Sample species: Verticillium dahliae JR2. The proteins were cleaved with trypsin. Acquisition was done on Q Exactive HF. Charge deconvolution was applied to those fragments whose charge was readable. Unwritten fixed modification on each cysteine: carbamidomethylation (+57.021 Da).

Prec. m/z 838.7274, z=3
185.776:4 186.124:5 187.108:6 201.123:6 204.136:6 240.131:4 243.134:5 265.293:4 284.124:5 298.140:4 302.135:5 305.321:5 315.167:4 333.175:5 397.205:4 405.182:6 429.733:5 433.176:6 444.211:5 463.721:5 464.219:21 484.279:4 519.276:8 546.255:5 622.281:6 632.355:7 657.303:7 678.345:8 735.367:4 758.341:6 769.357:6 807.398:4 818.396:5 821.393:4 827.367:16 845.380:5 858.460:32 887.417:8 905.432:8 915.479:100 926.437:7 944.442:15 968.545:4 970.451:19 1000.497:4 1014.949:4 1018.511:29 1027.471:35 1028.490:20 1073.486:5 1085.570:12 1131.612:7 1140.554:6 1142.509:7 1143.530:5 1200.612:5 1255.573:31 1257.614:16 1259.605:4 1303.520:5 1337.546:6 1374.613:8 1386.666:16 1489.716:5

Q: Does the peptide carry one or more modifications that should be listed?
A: Nope.

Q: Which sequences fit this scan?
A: TPVGACATSVESVDIGYETIMEGK
Chance of being right: 98%

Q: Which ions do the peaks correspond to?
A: 186.124 [y2-H2O]; 187.108 [y2-NH3]; 204.136 [y2]; 284.124 [internal-SVD-H2O]; 302.135 [internal-SVD]; 315.167 [y3-H2O]; 333.175 [y3]; 464.219 [y4]; 657.303 [b7]; 678.345 [y6]; 758.341 [b8]; 807.398 [y7]; 827.367 [b9-H2O]; 845.380 [b9]; 926.437 [b10-H2O]; 944.442 [b10]; 970.451 [y8]; 1027.471 [y9]; 1073.486 [b11]; 1140.554 [y10]; 1142.509 [b12-H2O]; 1255.573 [y11]; 1259.605 [b13]; 1374.613 [b14]

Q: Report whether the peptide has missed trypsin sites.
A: No site was missed.

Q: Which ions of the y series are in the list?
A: y2, y3, y4, y6, y7, y8, y9, y10 and y11.

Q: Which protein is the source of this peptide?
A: Fatty acid synthase subunit alpha (BJF96_g3445, A0AA45ANV7), residues 1271 to 1294 (not unique: other genes encoding it, 1).